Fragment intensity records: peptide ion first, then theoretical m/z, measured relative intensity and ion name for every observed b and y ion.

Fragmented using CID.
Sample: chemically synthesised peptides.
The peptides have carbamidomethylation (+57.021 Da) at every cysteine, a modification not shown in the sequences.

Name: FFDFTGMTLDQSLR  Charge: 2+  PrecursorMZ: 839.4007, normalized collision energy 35
288.20(3) y2
295.14(7) b2
375.24(17) y3
410.17(26) b3
503.29(24) y4
510.76(3) y9²⁺
557.24(10) b4
561.28(5) y10²⁺
618.32(59) y5
634.82(9) y11²⁺
658.29(25) b5
692.33(11) y12²⁺
715.31(12) b6
731.40(41) y6
765.87(25) y13²⁺
832.45(53) y7
846.35(5) b7
947.40(15) b8
963.49(33) y8
1020.51(100) y9
1060.48(17) b9
1121.56(76) y10
1175.51(19) b10
1268.63(14) y11
1303.57(9) b11
1383.66(24) y12
1390.60(6) b12
1503.68(6) b13
1530.73(3) y13

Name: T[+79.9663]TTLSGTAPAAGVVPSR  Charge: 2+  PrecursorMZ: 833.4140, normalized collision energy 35
359.20(62) y3
378.72(1) y8²⁺
384.12(6) b3
427.25(2) y9²⁺
458.27(34) y4
497.20(3) b4
513.29(4) y11²⁺
541.80(2) y12²⁺
557.34(7) y5
584.23(6) b5
585.32(3) y13²⁺
614.36(20) y6
641.25(3) b6
641.86(4) y14²⁺
685.40(14) y7
692.38(6) y15²⁺
742.30(6) b7
742.91(3) y16²⁺
756.44(6) y8
813.34(9) b8
853.49(100) y9
924.53(21) y10
981.43(2) b10
1025.57(12) y11
1052.47(4) b11
1082.60(22) y12
1109.49(2) b12
1169.63(22) y13
1208.56(7) b13
1282.71(2) y14
1307.62(15) b14
1404.68(2) b15

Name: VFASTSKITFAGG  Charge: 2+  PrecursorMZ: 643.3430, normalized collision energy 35
204.10(29) y3
247.14(29) b2
318.18(14) b3
351.17(57) y4
452.21(86) y5
520.27(29) y11²⁺
541.80(29) b10²⁺
565.30(29) y6
577.32(100) b11²⁺
593.29(29) b6
605.83(100) b12²⁺
693.39(14) y7
780.43(43) y8
834.47(57) b8
881.47(29) y9
935.52(71) b9
968.50(43) y10
1039.54(71) y11
1082.59(57) b10

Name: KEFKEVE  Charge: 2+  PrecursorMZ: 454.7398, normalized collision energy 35
148.06(26) y1
247.13(19) y2
258.14(2) b2
326.17(4) y5²⁺
331.68(6) b5²⁺
376.17(27) y3
381.21(56) b6²⁺
390.69(6) y6²⁺
405.21(16) b3
504.27(10) y4
533.31(7) b4
651.33(52) y5
662.35(6) b5
761.42(31) b6
780.38(100) y6

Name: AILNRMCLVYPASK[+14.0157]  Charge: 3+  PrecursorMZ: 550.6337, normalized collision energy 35
185.13(5) b2
290.16(2) y5²⁺
298.21(1) b3
339.69(1) y6²⁺
416.25(12) y4
430.22(6) b7²⁺
476.25(3) y8²⁺
486.76(14) b8²⁺
536.29(18) b9²⁺
541.77(10) y9²⁺
568.36(2) b5
579.31(20) y5
617.83(7) b10²⁺
619.82(3) y10²⁺
676.84(17) y11²⁺
678.38(10) y6
699.40(2) b6
733.39(100) y12²⁺
789.93(1) y13²⁺
791.47(4) y7
859.43(2) b7
951.50(1) y8
972.51(3) b8
1071.58(1) b9

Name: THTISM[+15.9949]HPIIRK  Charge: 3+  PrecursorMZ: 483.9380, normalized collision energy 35
239.11(27) b2
303.21(2) y2
313.72(26) y5²⁺
340.16(4) b3
382.25(2) y6²⁺
412.69(8) b7²⁺
416.30(4) y3
453.25(2) b4
455.77(2) y7²⁺
499.28(8) y8²⁺
529.38(2) y4
555.83(19) y9²⁺
574.30(13) b10²⁺
606.35(100) y10²⁺
626.43(24) y5
652.35(10) b11²⁺
687.31(2) b6
763.49(1) y6
824.37(4) b7

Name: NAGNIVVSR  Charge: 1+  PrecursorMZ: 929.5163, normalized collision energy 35
357.15(39) b4
361.22(20) y3
460.29(39) y4
470.24(100) b5
569.30(55) b6
573.37(52) y5
668.37(41) b7
687.41(22) y6
744.44(64) y7
755.40(20) b8
815.47(48) y8